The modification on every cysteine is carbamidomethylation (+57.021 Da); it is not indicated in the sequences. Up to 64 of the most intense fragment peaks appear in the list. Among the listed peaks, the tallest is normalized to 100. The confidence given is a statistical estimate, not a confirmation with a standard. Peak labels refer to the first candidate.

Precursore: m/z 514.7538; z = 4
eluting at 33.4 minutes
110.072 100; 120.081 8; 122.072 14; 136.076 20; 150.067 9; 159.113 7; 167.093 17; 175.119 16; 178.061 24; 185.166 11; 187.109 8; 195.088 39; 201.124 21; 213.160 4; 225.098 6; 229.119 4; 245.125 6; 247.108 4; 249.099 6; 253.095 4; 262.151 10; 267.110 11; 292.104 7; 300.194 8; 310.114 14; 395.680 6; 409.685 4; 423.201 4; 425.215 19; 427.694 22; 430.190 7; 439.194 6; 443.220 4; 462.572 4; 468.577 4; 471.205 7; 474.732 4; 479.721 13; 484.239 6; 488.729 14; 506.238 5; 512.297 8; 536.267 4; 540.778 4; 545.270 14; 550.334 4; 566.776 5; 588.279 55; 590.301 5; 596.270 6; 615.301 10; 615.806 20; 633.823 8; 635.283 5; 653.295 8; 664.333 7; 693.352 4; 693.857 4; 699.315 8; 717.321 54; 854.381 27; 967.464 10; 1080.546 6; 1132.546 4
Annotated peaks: {"y1 +R": 175.119, "y2 +S": 262.151, "y3 +Y": 425.215, "y4 +Y": 588.279, "y5 +E": 717.321, "y6 +H": 854.381, "y6 2+": 427.694, "y7 +I": 967.464, "y7 2+": 484.239, "y8 +L": 1080.546, "y8 2+": 540.778, "y10 2+ +SV": 633.823, "y11 3+ +H": 468.577, "b2 +GH": 195.088, "b3 +D": 310.114, "b4 +I": 423.201, "b6 +TE": 653.295, "b7 2+ +H": 395.680, "b8 2+ +S": 439.194, "b9 2+ +V": 488.729, "b10 2+ +L": 545.270, "y2-NH3": 245.125, "y5-H2O": 699.315, "y11-H2O 2+": 693.352, "b3-H2O": 292.104, "b5-H2O": 506.238, "b6-H2O": 635.283, "b8-H2O 2+": 430.190, "b9-H2O 2+": 479.721, "b10-H2O 2+": 536.267, "a2": 167.093, "int(SV-CO)": 159.113, "int(VL-CO)": 185.166, "int(SV)": 187.109, "int(DI-CO)": 201.124, "int(VL)": 213.160, "int(HS)": 225.098, "int(DI)": 229.119, "int(EH-H2O)": 249.099, "int(HD)": 253.095, "int(EH)": 267.110, "int(SVL)": 300.194, "immonium H": 110.072, "immonium Y": 136.076, "y11-H2O 2+ isotope": 693.857}
Leading candidate: GHDITEHSVLIHEYYSR
How sure: very strong, 99%
Alternatives: nothing close
Mods: none
Calculated monoisotopic mass: 2054.9810 Da
Explained intensity: 81%
Bond coverage: 14 of 16
Organism: Homo sapiens

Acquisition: The sample is from Homo sapiens. Peptide fragmentation: HCD.